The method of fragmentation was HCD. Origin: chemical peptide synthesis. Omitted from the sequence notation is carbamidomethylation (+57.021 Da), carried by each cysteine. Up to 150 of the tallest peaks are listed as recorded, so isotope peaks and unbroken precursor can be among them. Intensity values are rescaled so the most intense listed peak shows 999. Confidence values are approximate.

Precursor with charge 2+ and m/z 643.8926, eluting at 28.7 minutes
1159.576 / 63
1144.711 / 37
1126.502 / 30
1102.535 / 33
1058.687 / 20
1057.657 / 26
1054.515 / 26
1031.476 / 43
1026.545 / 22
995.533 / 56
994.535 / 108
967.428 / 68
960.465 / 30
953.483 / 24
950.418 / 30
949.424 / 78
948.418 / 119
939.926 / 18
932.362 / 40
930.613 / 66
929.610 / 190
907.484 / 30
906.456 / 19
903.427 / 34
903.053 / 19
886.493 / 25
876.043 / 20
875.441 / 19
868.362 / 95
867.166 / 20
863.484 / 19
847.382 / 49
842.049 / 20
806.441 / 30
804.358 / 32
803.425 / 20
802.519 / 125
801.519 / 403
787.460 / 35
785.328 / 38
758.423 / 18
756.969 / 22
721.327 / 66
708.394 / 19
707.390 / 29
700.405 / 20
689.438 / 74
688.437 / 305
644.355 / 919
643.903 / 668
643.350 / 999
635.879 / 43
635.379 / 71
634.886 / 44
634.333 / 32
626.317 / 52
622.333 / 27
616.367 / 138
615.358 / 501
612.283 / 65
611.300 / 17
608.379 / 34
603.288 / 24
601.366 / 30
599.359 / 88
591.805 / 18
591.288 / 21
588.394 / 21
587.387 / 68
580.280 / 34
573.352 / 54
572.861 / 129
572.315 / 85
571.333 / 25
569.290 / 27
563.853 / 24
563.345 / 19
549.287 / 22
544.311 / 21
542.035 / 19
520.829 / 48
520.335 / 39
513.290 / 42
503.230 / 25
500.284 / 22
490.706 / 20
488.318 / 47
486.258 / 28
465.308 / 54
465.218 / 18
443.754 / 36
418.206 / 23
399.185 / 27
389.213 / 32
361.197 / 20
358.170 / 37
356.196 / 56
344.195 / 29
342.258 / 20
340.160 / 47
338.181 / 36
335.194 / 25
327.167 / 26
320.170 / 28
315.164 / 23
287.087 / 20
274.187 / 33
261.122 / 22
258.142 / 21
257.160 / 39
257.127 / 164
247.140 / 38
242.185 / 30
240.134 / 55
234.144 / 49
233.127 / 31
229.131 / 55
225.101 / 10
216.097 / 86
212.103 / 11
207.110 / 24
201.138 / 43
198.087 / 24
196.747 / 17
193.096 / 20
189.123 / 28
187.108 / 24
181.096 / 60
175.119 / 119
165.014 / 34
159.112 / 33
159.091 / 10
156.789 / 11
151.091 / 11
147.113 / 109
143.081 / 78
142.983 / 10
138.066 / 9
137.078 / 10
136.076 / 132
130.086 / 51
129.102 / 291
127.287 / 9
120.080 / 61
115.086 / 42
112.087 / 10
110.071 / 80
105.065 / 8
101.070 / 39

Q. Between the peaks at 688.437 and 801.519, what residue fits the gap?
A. Gap 113.082: leucine or isoleucine (L/I), residue mass 113.084.

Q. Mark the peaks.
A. 175.119 [y1] | 274.187 [y2] | 488.318 [y4] | 587.387 [y5] | 688.437 [y6] | 801.519 [y7] | 929.610 [y8] | 465.308 [y8^2+] | 1057.657 [y9] | 1144.711 [y10] | 572.861 [y10^2+] | 608.379 [y11^2+] | 143.081 [b2] | 358.170 [b4] | 486.258 [b5] | 599.359 [b6] | 700.405 [b7] | 257.160 [y2-NH3] | 520.335 [y9-H2O^2+] | 520.829 [y9-NH3^2+] | 563.853 [y10-H2O^2+] | 212.103 [b3-H2O] | 340.160 [b4-H2O] | 115.086 [a2] | 634.886 [precursor-H2O^2+] | 635.379 [precursor-NH3^2+] | 344.195 [int SQK] | 101.070 [imm. Q] | 112.087 [imm. R-NH3] | 588.394 [y5 iso1] | 635.879 [precursor-NH3^2+ iso1] | 689.438 [y6 iso1] | 802.519 [y7 iso1] | 930.613 [y8 iso1]

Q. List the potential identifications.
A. AASQKLTVTIVR (very high, 99%)

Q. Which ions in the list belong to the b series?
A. b2, b4, b5, b6 and b7.

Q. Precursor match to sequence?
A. Calc. m/z 643.8932, error -0.9 ppm.

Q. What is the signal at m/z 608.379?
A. The identity of the m/z 608.379 peak is y11^2+: the last 11 residues (ASQKLTVTIVR), charge 2+.